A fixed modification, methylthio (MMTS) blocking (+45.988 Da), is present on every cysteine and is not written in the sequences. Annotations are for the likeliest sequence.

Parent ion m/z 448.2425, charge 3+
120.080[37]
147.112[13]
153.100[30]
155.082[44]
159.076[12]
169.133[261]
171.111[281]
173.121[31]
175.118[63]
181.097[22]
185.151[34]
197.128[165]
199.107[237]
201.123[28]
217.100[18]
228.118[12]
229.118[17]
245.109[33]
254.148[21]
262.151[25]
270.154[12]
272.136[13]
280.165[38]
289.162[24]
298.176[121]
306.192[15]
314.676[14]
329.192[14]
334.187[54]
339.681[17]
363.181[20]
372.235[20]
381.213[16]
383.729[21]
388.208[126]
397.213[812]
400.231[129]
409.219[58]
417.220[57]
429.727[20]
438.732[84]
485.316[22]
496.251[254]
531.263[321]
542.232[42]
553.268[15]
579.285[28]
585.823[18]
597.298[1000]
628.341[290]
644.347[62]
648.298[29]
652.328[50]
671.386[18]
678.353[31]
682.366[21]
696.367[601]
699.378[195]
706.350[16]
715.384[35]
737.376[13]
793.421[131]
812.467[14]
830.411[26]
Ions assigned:
- 175.118: y1
- 272.136: y2-NH3
- 289.162: y2
- 314.676: b6 2+
- 329.192: b3
- 372.235: a4
- 400.231: b4
- 417.220: y3
- 531.263: y4
- 628.341: b6
- 644.347: y5
- 671.386: a7
- 699.378: b7
- 715.384: y6
- 812.467: b8
- 830.411: y7
Candidate: RTAALDAINQNR, probability 99%
Mods: none; Formula: C54H95N21O19; Mass error: -4.2 ppm; Share of listed intensity explained: 21%; Bonds covered: 9 of 11; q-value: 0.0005; From protein: Venom allergen/ancylostoma secreted protein-like 1 isoform 4 (G4XWW6); Protein positions: 32-43; Neutral mass: 1341.706 Da; Cleavage: one end was not made by the enzyme

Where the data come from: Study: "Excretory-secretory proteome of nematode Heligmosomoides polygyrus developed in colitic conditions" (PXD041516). The sample was prepared from Heligmosomoides polygyrus bakeri. Sample conditions: material: excretory-secretory products; time: L4 stage (6 days post infection). The protease used was trypsin. MS used: LTQ Orbitrap Elite.